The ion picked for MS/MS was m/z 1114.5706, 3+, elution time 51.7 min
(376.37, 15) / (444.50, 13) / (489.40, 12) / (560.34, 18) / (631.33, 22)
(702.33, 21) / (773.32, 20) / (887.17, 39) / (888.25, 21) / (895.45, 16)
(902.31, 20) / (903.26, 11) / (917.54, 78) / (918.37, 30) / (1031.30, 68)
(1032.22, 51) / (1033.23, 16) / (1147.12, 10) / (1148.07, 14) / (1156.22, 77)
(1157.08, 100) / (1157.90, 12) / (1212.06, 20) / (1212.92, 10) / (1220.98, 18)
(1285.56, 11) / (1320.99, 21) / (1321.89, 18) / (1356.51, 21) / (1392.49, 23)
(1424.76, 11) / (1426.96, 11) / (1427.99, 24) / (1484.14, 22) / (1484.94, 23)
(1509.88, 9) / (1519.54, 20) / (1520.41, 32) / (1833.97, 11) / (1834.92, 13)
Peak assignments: b1 = 376.37 | y7(2+) = 444.50 | b2 = 489.40 | b3 = 560.34 | b4 = 631.33 | b5 = 702.33 | b6 = 773.32 | y7 = 887.17 | y7+i = 888.25 | b7 = 902.31 | b7+i = 903.26 | y17(2+) = 917.54 | b8 = 1031.30 | b8+i = 1032.22 | y22-18(2+) = 1147.12 | y22(2+) = 1156.22 | y23-17(2+) or y23-18(2+) = 1212.06 | y23(2+) = 1220.98 | y24(2+) = 1285.56 | y25(2+) = 1320.99 | y26(2+) = 1356.51 | y28(2+) = 1426.96 | y29(2+) = 1484.14 | b28(2+) = 1519.54 | y17 = 1833.97 | y17+i = 1834.92
Peptide call: [iTRAQ8plex]-ALAAAAEEPPPADTPAASVSAFDLGEQRER
Posterior probability: 90%
Mods: an iTRAQ 8-plex tag on the N-terminus; Molecular formula: C137[13C]7H229N40[15N]O50; Monoisotopic mass: 3340.6842 Da; Precursor error: +1.7 ppm; Intensity explained: 66%; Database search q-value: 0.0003; Source protein: Centromere protein V (Cenpv, D4A9A3); Order not fixed by the main ion series: P9-D13, T14-D23, L24-R28, E29-R30

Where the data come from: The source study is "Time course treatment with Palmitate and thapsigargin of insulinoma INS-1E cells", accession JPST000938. Sample: Rattus rattus. Sample details: material: INS-1E insulinoma cells; strain: INS-1E. Proteins were subjected to digestion with trypsin. The instrument in this experiment was LTQ Orbitrap Velos; ions were fragmented by CID. Fragment m/z values are accurate only to about 0.5.